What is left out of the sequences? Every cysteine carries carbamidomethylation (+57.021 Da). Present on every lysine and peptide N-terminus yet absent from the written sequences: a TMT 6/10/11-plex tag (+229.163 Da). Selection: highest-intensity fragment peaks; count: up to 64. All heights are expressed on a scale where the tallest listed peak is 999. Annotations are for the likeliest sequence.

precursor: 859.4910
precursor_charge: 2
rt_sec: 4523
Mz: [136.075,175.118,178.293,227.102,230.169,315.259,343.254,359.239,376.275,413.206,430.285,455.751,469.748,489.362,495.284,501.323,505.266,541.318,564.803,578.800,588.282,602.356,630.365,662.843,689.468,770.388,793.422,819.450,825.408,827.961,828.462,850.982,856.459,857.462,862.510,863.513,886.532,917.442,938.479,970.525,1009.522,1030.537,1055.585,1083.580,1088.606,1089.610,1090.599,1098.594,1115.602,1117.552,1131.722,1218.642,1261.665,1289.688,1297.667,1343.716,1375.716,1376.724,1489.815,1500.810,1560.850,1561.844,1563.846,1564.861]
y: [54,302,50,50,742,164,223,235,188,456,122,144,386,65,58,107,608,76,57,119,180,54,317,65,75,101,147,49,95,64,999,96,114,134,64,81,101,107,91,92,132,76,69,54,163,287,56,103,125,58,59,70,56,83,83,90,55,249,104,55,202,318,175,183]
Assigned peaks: 175.118 is y1 +R | 359.239 is y3 +AL | 862.510 is y7 | 1088.606 is y9 +PE | 1375.716 is y12 +SAE | 343.254 is b1 +L | 430.285 is b2 +S | 501.323 is b3 +A | 630.365 is b4 +E | 856.459 is b6 +PE | 315.259 is a1 | 828.462 is a6 | 136.075 is immonium Y | 230.169 is intact tag
Match: LSAEPELQYVALR [high, 99%]
Precursor error: +3.6 ppm
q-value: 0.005
Neutral mass: 1716.967 Da
Order not shown by the fragments: P5-E6, L7-V10, A11-L12

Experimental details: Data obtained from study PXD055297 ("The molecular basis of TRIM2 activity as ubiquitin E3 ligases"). Organisms in this study: Homo sapiens and Mus musculus. The protease used was trypsin. The data were collected using HCD fragmentation.